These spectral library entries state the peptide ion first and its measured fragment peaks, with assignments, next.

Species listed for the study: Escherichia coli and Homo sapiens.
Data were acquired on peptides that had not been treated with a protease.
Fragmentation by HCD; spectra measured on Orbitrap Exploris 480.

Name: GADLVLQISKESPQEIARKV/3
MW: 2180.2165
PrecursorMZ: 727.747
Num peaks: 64
110.071 55
115.087 8
120.081 49
129.066 10 b2+
129.103 100
134.993 13
136.076 38
143.118 61
156.077 44
159.092 14
171.113 23
173.129 13 internal IS-CO
183.149 8
185.165 10 internal LV-CO
186.124 14
201.124 35 internal IS
213.160 8 internal LV
226.119 14 internal PQ
229.119 13 internal DL
242.151 16 internal LQ
244.093 44 b3+
257.125 8
286.140 39
329.182 24 a4+
357.177 37 b4+
428.252 12 a5+
441.209 21
456.246 22 b5+
470.784 16 y8++
473.324 8 y4+
513.279 9
569.331 9 b6+
586.413 10
612.350 17
686.386 28 y12++
697.389 9 b7+
699.412 8
701.241 11
715.453 13 y6+
742.926 28 y13++
752.400 8
780.173 9
780.423 12
797.949 11 y14-H2O++
798.449 31 y14-NH3++
806.955 31 y14++
808.696 8
818.353 11
818.867 11
837.457 11
843.512 10 y7+
854.479 12
854.992 8 y15-NH3++
863.499 88 y15++
891.893 18
904.516 9 y16-NH3++
913.031 35 y16++
940.560 27 y8+
1002.523 8
1005.957 13
1027.116 8
1027.590 25 y9+
1156.636 16 y10+
1371.767 9 y12+
Match confidence: 99%

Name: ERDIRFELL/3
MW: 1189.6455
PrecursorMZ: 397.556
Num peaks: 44
110.071 1
114.091 1 y1-H2O+
120.081 8 immonium F
129.102 2
132.102 23 y1+
199.181 2
233.165 3
245.185 1 y2+
261.161 1
269.126 1 b2-NH3+
286.150 1 b2+
326.680 2 b5-H2O++
327.177 2
335.685 10 b5++
395.222 5
400.215 2 b6-H2O++
400.711 1 b6-NH3++
401.177 10 b3+
408.729 1
409.220 11 b6++
447.270 1
450.738 3
451.756 2
452.266 1
459.743 30
464.735 6 b7-H2O++
473.251 2
473.741 100 b7++
484.227 1
507.280 9
516.285 30
518.309 2
521.276 2 b8-H2O++
530.283 16 b8++
546.304 5 internal IRFE
631.393 2
653.336 2 b5-NH3+
659.389 1 y5-H2O+
661.323 1
707.298 5
800.403 2 b6-NH3+
820.379 3
929.446 2 b7-NH3+
946.475 2 b7+
Match confidence: 99%